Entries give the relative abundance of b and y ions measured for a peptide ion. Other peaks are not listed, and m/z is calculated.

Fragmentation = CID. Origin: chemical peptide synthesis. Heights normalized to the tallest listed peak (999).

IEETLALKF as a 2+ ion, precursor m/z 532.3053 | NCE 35
166.09:290 <y_1>
243.13:420 <b_2>
294.18:519 <y_2>
372.18:110 <b_3>
407.27:170 <y_3>
449.77:739 <b_8(2+)>
473.22:100 <b_4>
475.76:50 <y_8(2+)>
478.30:330 <y_4>
586.31:200 <b_5>
591.39:120 <y_5>
657.35:240 <b_6>
692.43:190 <y_6>
770.43:949 <b_7>
821.48:999 <y_7>
898.52:609 <b_8>
950.52:130 <y_8>

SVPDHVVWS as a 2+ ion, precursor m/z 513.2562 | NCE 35
187.11:140 <b_2>
292.13:340 <y_2>
367.70:130 <b_7(2+)>
391.20:20 <y_3>
420.21:999 <y_7(2+)>
460.73:300 <b_8(2+)>
469.74:20 <y_8(2+)>
490.27:20 <y_4>
635.31:30 <b_6>
734.38:599 <b_7>
839.40:639 <y_7>
920.46:100 <b_8>

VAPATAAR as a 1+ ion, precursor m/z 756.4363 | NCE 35
246.16:131 <y_2>
268.17:79 <b_3>
317.19:237 <y_3>
339.20:158 <b_4>
418.24:289 <y_4>
440.25:368 <b_5>
489.28:53 <y_5>
511.29:421 <b_6>
582.32:579 <b_7>
586.33:999 <y_6>
657.37:210 <y_7>

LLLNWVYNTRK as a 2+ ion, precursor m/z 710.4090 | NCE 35
227.18:110 <b_2>
303.21:50 <y_2>
340.26:70 <b_3>
341.19:120 <y_5(2+)>
390.72:30 <y_6(2+)>
404.26:60 <y_3>
454.30:80 <b_4>
483.76:80 <y_7(2+)>
518.30:210 <y_4>
540.78:160 <y_8(2+)>
597.32:999 <y_9(2+)>
637.36:120 <b_10(2+)>
640.38:130 <b_5>
653.87:300 <y_10(2+)>
681.37:819 <y_5>
739.45:80 <b_6>
780.44:589 <y_6>
902.51:40 <b_7>
966.52:370 <y_7>
1016.56:40 <b_8>
1080.56:270 <y_8>
1117.60:50 <b_9>
1193.64:190 <y_9>
1273.71:80 <b_10>